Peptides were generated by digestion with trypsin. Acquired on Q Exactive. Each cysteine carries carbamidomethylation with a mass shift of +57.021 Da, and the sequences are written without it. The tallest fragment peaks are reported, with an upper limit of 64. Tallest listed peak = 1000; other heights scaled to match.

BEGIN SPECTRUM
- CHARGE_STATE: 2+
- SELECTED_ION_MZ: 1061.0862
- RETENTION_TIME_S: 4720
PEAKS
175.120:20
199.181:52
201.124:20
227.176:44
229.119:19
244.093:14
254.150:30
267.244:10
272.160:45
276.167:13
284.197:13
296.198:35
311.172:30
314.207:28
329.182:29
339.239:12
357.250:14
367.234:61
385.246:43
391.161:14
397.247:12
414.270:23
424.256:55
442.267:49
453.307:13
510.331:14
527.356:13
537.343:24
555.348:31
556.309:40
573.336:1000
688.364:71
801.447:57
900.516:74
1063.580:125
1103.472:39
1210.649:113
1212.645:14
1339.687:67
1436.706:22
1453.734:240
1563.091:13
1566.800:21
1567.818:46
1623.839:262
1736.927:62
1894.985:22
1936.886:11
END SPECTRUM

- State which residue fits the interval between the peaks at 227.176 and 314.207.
  The gap comes to 87.031. The residue that fits is serine (S), residue mass 87.032.

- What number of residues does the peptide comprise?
  It has 19 residues.

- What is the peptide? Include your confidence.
  1. LISALGINEFYVLDPSITR [0.99]

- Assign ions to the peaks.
  175.12 -> y1 | 199.18 -> a2 | 201.12 -> int IS | 227.18 -> b2 | 229.12 -> int LD | 244.09 -> int NE | 254.15 -> int ISA-H2O | 272.16 -> int ISA | 276.17 -> y2 | 284.20 -> int LGI | 296.20 -> b3-H2O | 314.21 -> b3 | 329.18 -> int SALG | 357.25 -> a4 | 367.23 -> b4-H2O | 385.25 -> b4 | 391.16 -> int NEF | 527.36 -> a6 | 537.34 -> b6-H2O | 555.35 -> b6 | 556.31 -> y5-NH3 | 573.34 -> y5 | 688.36 -> y6 | 801.45 -> y7 | 900.52 -> y8 | 1063.58 -> y9 | 1210.65 -> y10 | 1339.69 -> y11 | 1436.71 -> y12-NH3 | 1453.73 -> y12 | 1623.84 -> y14 | 1736.93 -> y15 | 1894.99 -> y17

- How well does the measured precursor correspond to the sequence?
  Since the calculated m/z is 1061.0832, the error works out to +2.9 ppm.

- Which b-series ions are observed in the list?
  b2, b3, b4 and b6.